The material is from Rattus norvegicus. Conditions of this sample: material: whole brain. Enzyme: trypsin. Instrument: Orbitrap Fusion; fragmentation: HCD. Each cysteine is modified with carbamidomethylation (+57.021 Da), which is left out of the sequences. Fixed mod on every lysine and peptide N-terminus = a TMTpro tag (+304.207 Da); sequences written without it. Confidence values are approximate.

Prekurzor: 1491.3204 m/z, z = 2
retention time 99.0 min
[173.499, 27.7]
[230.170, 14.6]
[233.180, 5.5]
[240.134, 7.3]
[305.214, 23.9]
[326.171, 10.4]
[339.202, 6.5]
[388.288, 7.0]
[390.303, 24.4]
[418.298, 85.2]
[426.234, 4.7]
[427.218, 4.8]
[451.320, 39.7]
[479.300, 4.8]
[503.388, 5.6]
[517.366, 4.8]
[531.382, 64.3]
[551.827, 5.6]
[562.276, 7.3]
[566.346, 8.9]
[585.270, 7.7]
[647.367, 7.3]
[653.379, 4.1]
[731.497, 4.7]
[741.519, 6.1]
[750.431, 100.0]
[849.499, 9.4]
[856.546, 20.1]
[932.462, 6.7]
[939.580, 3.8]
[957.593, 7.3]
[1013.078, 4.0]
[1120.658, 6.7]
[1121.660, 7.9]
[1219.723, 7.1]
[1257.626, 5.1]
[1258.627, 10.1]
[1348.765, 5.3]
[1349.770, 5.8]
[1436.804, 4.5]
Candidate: LLPLDTYVESPAAVMDLVPSDK
Est. probability: 99%
Runners-up: nothing close
Mods: only the fixed ones; Formula: C123[13C]14H223N25[15N]4O41S; Intensity explained: 79%; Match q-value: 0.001; Precursor neutral mass: 2980.626 Da
Peak assignments:
| m/z | ion |
|---|---|
| 451.320 | y1 |
| 566.346 | y2 |
| 653.379 | y3 |
| 750.431 | y4 |
| 849.499 | y5 |
| 418.298 | b1 |
| 531.382 | b2 |
| 741.519 | b4 |
| 856.546 | b5 |
| 957.593 | b6 |
| 1120.658 | b7 |
| 1219.723 | b8 |
| 1348.765 | b9 |
| 939.580 | b6-H2O |
| 390.303 | a1 |
| 503.388 | a2 |
| 240.134 | int PAA |
| 326.171 | int PLD |
| 339.202 | int PAAV |
| 427.218 | int PLDT |
| 585.270 | int PAAVMD |
| 305.214 | cleaved tag |
| 1121.660 | b7 iso1 |
| 1349.770 | b9 iso1 |